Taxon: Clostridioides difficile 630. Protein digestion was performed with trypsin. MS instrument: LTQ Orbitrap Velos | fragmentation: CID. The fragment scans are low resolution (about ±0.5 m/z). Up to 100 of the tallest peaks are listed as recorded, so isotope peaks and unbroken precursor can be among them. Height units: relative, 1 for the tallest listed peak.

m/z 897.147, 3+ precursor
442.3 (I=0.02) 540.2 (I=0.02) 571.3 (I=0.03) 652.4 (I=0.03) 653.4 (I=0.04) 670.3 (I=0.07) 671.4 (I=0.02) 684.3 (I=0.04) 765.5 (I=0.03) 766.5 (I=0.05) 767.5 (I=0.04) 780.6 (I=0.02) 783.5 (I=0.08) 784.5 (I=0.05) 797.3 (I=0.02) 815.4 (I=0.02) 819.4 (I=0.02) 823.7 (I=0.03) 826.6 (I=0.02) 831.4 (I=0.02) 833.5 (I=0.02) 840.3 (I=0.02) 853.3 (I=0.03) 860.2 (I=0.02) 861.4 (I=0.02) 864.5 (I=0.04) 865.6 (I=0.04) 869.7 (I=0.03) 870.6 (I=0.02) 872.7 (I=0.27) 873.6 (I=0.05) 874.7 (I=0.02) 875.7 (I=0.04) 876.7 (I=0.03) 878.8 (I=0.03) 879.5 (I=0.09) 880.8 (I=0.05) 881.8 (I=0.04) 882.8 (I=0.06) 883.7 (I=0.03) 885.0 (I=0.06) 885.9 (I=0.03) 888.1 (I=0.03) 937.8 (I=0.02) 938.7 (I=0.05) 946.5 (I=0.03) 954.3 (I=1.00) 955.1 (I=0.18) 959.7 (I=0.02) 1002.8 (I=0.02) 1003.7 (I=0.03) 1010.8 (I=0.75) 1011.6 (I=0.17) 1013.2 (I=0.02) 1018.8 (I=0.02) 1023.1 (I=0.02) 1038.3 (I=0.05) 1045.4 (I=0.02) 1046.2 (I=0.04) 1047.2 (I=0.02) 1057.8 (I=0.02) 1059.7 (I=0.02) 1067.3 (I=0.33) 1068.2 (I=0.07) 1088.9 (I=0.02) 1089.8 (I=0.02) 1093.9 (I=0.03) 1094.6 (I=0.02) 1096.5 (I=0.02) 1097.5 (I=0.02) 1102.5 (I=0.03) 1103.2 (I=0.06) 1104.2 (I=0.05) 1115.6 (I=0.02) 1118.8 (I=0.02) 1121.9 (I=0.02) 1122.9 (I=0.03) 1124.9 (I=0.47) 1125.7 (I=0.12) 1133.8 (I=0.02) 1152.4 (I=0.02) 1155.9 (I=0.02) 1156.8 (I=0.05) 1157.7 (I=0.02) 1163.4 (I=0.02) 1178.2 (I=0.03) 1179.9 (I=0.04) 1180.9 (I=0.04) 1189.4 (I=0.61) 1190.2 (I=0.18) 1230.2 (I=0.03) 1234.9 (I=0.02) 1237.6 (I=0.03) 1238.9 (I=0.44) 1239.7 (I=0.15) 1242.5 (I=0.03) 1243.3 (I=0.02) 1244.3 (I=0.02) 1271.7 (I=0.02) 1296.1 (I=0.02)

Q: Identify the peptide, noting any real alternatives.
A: VNVEDLIYPLFVVEGENIKEEIK [99%]

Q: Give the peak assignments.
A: 954.3 is y16++ | 1010.8 is y17++ | 1189.4 is y20++ | 1124.9 is y19++ | 1238.9 is y21++ | 1067.3 is y18++ | 872.7 is y15++ | 783.5 is b7 | 670.3 is b6 | 1156.8 is b10 | 784.5 is b7 13C | 946.5 is b8 | 1059.7 is y9 | 671.4 is b6 13C | 1157.7 is b10 13C | 442.3 is b4

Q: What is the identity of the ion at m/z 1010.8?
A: The ion y17++ accounts for m/z 1010.8: the last 17 residues (IYPLFVVEGENIKEEIK), charge 2+.